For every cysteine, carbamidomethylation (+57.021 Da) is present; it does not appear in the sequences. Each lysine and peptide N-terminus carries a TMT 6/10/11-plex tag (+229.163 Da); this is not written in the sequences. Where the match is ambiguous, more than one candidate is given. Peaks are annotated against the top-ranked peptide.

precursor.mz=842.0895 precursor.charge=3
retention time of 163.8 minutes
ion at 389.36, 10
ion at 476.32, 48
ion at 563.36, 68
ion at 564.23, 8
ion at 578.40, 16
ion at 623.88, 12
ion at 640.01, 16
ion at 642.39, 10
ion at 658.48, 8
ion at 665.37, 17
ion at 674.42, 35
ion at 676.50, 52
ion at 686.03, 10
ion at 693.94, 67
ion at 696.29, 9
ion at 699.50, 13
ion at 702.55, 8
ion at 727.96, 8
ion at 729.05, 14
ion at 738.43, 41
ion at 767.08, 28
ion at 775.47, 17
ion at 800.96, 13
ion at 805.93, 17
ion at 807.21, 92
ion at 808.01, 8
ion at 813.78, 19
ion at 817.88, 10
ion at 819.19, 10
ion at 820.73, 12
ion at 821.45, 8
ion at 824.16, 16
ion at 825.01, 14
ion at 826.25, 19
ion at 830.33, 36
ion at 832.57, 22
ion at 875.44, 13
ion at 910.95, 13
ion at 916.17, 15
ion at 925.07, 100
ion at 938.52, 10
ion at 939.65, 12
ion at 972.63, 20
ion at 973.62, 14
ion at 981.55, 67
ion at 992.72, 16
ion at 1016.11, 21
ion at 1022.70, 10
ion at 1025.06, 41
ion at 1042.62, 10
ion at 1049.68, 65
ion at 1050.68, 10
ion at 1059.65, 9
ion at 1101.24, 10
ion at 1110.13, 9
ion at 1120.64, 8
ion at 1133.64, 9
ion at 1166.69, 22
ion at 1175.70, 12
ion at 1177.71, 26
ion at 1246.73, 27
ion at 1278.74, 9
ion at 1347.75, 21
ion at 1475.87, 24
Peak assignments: 389.36 -> y3, 476.32 -> y4, 563.36 -> y5, 676.50 -> y6, 775.47 -> y7, 832.57 -> y8, 992.72 -> y9, 1049.68 -> y10, 1120.64 -> y11, 1177.71 -> y12, 1278.74 -> y13, 640.01 -> y13^2+, 699.50 -> b4, 1133.64 -> b7, 1246.73 -> b8, 1347.75 -> b9, 674.42 -> b9^2+, 1475.87 -> b11, 738.43 -> b11^2+, 767.08 -> b12^2+, 875.44 -> b14^2+, 925.07 -> b15^2+, 981.55 -> b16^2+, 1025.06 -> b17^2+, 1175.70 -> b20^2+, 658.48 -> y6-18, 693.94 -> b10-18^2+, 916.17 -> b15-18^2+, 972.63 -> b16-18^2+, 1016.11 -> b17-18^2+, 1059.65 -> b18-18^2+, 1110.13 -> b19-18^2+, 1166.69 -> b20-18^2+, 564.23 -> y5 M+1, 1050.68 -> y10 M+1
Best candidate: LS(fo)LQNCCLTGAGCGVLSSTLR 85%
Elemental formula: C100[13C]4H179N30[15N]O35S3
Calculated mass: 2523.2447 Da
Precursor error: +0.8 ppm
Explained intensity: 68%
Protein match: Ribonuclease inhibitor (RNH1, P13489)
Protein positions: 90-110
Order not shown by the fragments: L1-Q4, N5-C7, T19-L20

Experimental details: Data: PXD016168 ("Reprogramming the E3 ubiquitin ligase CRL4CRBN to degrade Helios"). Sample origin: Homo sapiens. Sample conditions: run type: fraction series; strain: Jurkat; material: cells; health: T-cell acute lymphoblastic leukemia cell line; time: 4 hours; tmt channels: vehicle (DMSO) x3, ALV1 1 µM, ALV2 1 µM; fraction: 17. Digestion enzyme: trypsin. MS/MS on Orbitrap Fusion Lumos, fragmentation by CID. MS2 resolution: low (0.5 m/z tolerance).